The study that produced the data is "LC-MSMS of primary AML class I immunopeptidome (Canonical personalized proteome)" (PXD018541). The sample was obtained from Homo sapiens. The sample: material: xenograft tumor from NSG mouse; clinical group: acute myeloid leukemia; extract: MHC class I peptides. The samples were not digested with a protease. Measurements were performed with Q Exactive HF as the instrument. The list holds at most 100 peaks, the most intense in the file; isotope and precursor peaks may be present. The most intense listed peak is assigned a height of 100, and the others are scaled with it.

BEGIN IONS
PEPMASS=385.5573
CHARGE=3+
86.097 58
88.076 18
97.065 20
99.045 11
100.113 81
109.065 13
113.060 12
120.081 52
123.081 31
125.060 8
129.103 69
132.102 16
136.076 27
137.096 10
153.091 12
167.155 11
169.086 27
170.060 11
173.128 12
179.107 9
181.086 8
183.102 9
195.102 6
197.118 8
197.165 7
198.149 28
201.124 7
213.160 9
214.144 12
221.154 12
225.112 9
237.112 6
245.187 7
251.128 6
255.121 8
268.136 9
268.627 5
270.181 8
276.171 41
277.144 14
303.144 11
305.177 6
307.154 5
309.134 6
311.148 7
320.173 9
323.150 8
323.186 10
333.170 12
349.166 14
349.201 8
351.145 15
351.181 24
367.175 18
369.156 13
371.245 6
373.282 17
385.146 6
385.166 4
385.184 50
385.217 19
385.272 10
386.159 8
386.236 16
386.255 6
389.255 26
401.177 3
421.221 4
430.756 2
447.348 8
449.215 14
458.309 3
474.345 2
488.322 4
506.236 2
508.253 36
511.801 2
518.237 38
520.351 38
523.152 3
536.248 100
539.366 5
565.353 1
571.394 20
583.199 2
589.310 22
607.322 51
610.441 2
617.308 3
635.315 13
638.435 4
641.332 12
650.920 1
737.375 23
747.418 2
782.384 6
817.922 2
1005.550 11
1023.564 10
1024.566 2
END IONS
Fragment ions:
86.10: immonium L/I
120.08: immonium F
132.10: y1
136.08: immonium Y
225.11: b3²⁺
245.19: y2
268.63: b4²⁺
303.14: b2-NH3
320.17: b2
373.28: y3
389.26: internal-FKL
421.22: a3
449.22: b3
488.32: internal-VFKL
508.25: a4
518.24: b4-H2O
520.35: y4
536.25: b4
607.32: a5
617.31: b5-H2O
635.32: b5
782.38: b6
1005.55: b8-H2O
1023.56: b8
1024.57: b8 iso1
First choice: YRESVFKLL [0.99]
Calculated mass: 1153.6495 Da
Explained intensity: 38%
Order not fixed by the main ion series: Y1-R2